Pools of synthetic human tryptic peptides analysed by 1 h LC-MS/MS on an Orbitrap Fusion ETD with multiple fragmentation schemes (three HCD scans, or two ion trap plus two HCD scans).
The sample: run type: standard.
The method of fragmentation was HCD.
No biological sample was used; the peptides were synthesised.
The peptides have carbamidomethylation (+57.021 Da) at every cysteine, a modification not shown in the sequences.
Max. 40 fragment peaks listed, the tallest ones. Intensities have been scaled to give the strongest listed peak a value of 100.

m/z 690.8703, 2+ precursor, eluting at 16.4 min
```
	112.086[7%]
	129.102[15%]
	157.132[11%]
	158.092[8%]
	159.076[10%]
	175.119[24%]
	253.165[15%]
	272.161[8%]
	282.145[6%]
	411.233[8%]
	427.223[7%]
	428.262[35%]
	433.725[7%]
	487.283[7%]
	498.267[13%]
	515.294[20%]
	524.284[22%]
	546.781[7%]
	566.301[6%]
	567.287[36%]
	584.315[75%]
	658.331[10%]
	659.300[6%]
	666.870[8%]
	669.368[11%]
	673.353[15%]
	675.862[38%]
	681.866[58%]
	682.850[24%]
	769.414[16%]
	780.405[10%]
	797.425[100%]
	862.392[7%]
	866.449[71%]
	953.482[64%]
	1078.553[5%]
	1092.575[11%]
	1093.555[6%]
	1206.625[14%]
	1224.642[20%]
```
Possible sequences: {"SALRSPGQPPSAGR": 0.99}
Mods: none | Chemical formula: C57H97N21O19 | Calculated mass: 1379.7270 Da | Matched intensity: 71% | Order not shown by the fragments: S1-A2, P6-G7, P9-G13
Peak identities: 112.086 -> immonium R-NH3, 158.092 -> y1-NH3, 159.076 -> b2, 175.119 -> y1, 272.161 -> b3, 282.145 -> int(PPS), 411.233 -> b4-NH3, 428.262 -> b4, 433.725 -> y9++, 498.267 -> b5-NH3, 515.294 -> b5, 546.781 -> y11-NH3++, 566.301 -> y6-H2O, 567.287 -> y6-NH3, 584.315 -> y6, 669.368 -> b7, 681.866 -> prec-H2O++, 780.405 -> b8-NH3, 797.425 -> b8, 866.449 -> y9, 953.482 -> y10, 1206.625 -> b13